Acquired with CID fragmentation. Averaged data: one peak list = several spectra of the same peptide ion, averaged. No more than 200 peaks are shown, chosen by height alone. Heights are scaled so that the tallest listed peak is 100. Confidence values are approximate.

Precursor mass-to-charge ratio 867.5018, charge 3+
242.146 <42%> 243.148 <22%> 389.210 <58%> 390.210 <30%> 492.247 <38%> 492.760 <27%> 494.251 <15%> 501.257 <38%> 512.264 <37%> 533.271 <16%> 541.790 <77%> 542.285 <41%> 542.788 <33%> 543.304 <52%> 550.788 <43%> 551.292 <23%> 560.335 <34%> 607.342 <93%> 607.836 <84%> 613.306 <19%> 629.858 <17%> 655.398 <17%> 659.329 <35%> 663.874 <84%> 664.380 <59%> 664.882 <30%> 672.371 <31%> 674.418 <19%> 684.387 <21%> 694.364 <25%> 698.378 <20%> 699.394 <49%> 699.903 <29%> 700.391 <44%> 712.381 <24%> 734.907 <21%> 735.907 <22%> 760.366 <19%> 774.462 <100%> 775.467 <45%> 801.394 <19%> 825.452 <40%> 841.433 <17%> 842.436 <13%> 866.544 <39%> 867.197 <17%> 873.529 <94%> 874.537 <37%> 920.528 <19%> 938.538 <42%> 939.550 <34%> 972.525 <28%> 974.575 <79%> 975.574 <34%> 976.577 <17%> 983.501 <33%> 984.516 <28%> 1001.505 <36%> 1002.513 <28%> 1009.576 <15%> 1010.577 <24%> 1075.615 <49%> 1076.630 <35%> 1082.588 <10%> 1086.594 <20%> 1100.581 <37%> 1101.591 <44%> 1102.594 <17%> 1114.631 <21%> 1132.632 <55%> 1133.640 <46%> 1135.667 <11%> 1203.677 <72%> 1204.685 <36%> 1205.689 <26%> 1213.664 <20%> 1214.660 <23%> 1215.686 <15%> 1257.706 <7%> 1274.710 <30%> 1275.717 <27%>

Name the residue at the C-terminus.
Lysine, symbol K.

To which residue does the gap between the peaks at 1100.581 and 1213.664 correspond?
The interval measures 113.083 and matches leucine or isoleucine (L/I), residue mass 113.084.

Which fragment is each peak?
560.335  y(5)
774.462  y(7)
873.529  y(8)
974.575  y(9)
1075.615  y(10)
1132.632  y(11)
1203.677  y(12)
1274.710  y(13)
242.146  b(2)
389.210  b(3)
801.394  b(7)
1001.505  b(9)
1100.581  b(10)
1213.664  b(11)
543.304  y(5)-NH3
655.398  y(6)-H2O
1114.631  y(11)-H2O
1257.706  y(13)-NH3
983.501  b(9)-H2O
1082.588  b(10)-H2O
512.264  int(PSDIV)
613.306  int(PSDIVT)
390.210  b(3)+i
775.467  y(7)+i
874.537  y(8)+i
975.574  y(9)+i
976.577  y(9)+2i
984.516  b(9)-H2O+i
1002.513  b(9)+i
1076.630  y(10)+i
1101.591  b(10)+i
1102.594  b(10)+2i
1133.640  y(11)+i
1204.685  y(12)+i
1205.689  y(12)+2i
1214.660  b(11)+i
1275.717  y(13)+i

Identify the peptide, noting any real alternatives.
LQFPSDIVTVLLAAGTTVTIQVVSK (0.99)